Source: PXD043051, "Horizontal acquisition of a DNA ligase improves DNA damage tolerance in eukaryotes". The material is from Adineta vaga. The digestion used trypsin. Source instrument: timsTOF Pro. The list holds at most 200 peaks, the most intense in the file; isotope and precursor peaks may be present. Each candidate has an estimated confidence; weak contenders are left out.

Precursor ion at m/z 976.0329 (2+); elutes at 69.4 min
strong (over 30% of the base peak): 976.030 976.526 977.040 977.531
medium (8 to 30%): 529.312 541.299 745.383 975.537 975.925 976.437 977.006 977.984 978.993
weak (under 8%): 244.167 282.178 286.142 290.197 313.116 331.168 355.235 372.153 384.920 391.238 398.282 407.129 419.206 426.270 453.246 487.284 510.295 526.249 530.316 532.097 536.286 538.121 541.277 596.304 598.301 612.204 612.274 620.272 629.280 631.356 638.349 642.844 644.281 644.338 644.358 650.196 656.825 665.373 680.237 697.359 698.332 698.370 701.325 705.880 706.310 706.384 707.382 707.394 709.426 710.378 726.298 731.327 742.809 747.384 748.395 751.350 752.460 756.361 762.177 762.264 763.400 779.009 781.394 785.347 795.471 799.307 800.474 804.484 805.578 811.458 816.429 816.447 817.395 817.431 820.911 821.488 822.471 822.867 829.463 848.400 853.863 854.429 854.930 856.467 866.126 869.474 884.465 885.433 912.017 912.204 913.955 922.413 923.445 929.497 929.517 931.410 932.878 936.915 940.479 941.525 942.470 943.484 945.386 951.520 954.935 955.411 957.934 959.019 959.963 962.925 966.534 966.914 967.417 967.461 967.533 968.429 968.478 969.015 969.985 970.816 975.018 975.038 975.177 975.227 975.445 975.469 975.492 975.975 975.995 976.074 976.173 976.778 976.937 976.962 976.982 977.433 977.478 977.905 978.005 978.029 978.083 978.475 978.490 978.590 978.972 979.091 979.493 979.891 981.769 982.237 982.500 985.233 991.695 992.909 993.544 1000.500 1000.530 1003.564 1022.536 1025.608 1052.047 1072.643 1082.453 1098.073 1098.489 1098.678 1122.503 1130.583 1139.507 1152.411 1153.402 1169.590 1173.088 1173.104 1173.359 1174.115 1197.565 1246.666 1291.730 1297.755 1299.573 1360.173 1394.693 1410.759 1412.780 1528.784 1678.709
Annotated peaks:
mz,ion
529.312,y4
644.338,y5
745.383,y6
816.429,y7
929.497,y8
1000.530,y9
1410.759,y13
705.880,y13 2+
763.400,y14 2+
355.235,b3
426.270,b4
541.299,b5
638.349,b6
822.471,b8
951.520,b9
1022.536,b10
697.359,y13-NH3 2+
976.030,prec 2+
530.316,y4 isotope
706.384,y13 2+ isotope
817.431,y7 isotope
Match: LQLADPALEALATDPEKR - almost certain, 99%
Chemical formula: C85H143N23O29
Theoretical neutral mass: 1950.0422 Da
Mass error: +4.6 ppm
Explained intensity: 23%
Backbone bonds with an ion: 11 of 17
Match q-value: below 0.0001
Neutral mass: 1950.051 Da